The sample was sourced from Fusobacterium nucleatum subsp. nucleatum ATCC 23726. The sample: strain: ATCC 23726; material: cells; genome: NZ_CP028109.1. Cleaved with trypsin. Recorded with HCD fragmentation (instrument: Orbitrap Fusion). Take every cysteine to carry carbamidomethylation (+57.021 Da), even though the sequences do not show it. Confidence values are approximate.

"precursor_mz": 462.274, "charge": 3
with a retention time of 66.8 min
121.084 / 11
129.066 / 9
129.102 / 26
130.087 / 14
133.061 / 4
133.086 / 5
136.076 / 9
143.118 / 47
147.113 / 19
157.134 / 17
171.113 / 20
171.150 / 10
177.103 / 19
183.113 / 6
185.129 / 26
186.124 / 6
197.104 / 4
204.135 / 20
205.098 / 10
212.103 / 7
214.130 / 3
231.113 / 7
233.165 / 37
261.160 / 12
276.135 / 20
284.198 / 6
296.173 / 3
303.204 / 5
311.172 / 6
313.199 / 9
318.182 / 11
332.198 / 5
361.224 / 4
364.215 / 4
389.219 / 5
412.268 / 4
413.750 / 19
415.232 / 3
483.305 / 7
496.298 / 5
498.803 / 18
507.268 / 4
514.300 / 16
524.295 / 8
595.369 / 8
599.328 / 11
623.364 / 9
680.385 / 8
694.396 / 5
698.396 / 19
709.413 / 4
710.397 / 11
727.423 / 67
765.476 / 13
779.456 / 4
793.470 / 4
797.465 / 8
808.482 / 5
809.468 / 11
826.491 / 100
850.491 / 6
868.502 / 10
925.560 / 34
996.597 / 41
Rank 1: AGFIAVVGRPNVGK [almost certain]
PTMs: none
Chemical formula: C63H105N19O16
Calculated mass: 1383.7987 Da
Matched intensity: 78%
Backbone bonds with an ion: 10 of 13
Species: Fusobacterium nucleatum
Precursor neutral mass: 1383.800 Da
Explained peaks:
- b2, 129.066
- y1-H2O, 129.102
- y1-NH3, 130.087
- AV-CO internal, 143.118
- y1, 147.113
- IA-CO internal, 157.134
- AV internal, 171.113
- GF-CO internal, 177.103
- IA internal, 185.129
- y2-H2O, 186.124
- y2, 204.135
- GF internal, 205.098
- PN internal, 212.103
- GR internal, 214.130
- FI-CO internal, 233.165
- FI internal, 261.160
- b3, 276.135
- IAV internal, 284.198
- y3, 303.204
- PNV internal, 311.172
- VGR internal, 313.199
- GFI internal, 318.182
- FIA internal, 332.198
- a4, 361.224
- y7^2+, 364.215
- b4, 389.219
- VVGR internal, 412.268
- y8^2+, 413.750
- y10^2+, 498.803
- y5, 514.300
- y7-NH3, 710.397
- y7, 727.423
- y8-NH3, 809.468
- y8, 826.491
- y9, 925.560
- y10, 996.597